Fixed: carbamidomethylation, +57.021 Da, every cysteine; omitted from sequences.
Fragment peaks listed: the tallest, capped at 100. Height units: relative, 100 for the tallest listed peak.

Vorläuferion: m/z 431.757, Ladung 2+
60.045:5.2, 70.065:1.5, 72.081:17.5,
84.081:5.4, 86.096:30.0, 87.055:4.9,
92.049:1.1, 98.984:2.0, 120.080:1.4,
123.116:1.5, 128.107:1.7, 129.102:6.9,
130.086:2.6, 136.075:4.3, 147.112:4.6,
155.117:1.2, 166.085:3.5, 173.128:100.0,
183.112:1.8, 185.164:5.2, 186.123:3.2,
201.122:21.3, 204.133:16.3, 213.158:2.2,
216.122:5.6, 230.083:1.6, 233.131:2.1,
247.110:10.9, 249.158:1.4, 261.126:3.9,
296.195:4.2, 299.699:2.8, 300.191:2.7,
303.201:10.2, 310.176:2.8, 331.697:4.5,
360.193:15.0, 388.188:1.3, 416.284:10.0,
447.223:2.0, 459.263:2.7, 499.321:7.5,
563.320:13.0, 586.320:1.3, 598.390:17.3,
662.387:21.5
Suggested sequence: SLVM[Oxidation]LVGK - 0.99
PTMs: oxidation on M4; Calculated monoisotopic mass: 861.4994 Da; Explained intensity: 89%; Cleavages seen: 6 of 7; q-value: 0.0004; Order not fixed by the main ion series: S1-L2
Fragment matches: 173.128 a2+, 86.096 immonium L/I, 662.387 y6+, 201.122 b2+, 72.081 immonium V, 598.390 y6-CH4SO+, 204.133 y2+, 360.193 internal-LVM[Oxidation], 563.320 y5+, 247.110 internal-VM[Oxidation], 303.201 y3+, 416.284 y4+, 499.321 y5-CH4SO+, 129.102 y1-H2O+, 84.081 immonium K-NH3, 185.164 internal-LV-CO, 60.045 a1+, 147.112 y1+, 331.697 y6++, 261.126 internal-M[Oxidation]L, 186.123 y2-H2O+, 299.699 y6-CH4SO++, 459.263 internal-VM[Oxidation]LV, 300.191 b3+, 130.086 y1-NH3+, 213.158 internal-LV, 233.131 internal-M[Oxidation]L-CO, 447.223 b4+, 183.112 b2-H2O+

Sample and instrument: The proteins were cleaved with trypsin. Fragmentation by HCD; spectra measured on Q Exactive.